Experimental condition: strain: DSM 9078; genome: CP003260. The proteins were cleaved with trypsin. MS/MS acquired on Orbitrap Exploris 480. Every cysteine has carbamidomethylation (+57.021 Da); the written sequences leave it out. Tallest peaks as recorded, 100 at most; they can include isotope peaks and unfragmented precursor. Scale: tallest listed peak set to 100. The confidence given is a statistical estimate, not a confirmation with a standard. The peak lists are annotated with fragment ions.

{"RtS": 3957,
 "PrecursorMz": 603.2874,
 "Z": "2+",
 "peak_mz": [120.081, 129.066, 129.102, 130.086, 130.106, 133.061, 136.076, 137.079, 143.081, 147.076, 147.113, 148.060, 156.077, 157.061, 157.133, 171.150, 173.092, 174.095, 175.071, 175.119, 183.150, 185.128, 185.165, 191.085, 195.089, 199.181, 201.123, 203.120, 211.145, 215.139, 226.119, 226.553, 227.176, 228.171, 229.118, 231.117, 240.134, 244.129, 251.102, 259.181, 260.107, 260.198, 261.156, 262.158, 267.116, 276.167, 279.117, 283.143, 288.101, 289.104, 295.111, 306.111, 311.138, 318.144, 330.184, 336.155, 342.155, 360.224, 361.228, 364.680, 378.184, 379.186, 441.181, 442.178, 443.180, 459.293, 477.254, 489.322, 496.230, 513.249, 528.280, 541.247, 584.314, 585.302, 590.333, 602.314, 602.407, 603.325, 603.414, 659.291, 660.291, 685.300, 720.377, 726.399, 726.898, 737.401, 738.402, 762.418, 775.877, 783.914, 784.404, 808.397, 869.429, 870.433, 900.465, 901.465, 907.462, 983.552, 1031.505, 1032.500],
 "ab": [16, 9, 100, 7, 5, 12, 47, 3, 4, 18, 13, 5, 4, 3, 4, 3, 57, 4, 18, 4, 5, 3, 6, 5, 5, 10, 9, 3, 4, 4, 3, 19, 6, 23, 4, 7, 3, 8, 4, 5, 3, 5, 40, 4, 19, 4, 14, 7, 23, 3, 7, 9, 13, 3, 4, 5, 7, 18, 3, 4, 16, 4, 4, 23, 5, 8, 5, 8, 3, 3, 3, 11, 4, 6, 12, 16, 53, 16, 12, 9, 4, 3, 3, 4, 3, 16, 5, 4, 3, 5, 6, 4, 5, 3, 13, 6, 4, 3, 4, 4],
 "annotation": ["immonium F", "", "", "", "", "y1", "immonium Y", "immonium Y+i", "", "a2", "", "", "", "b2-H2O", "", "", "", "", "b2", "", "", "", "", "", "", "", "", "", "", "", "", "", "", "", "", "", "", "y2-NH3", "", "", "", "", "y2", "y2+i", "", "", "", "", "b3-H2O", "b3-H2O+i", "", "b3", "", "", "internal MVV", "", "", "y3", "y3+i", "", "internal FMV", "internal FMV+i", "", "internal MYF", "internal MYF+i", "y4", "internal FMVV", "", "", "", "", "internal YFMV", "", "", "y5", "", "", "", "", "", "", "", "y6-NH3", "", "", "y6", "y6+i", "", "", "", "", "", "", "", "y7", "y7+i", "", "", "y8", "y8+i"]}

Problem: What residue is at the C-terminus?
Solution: Asparagine (N).

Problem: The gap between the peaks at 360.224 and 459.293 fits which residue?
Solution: Gap: 99.069 | Match: valine (V) | Residue mass: 99.068

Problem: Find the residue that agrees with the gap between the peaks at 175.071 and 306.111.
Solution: Gap 131.040: methionine (M), residue mass 131.040.

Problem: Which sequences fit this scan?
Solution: SSMYFMVVKN (99%)

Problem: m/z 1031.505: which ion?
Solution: The ion y8 gives the peak at m/z 1031.505; it corresponds to the last 8 residues (MYFMVVKN), charge 1+.

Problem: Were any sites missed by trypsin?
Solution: The enzyme failed to cut after K9, giving a count of 1.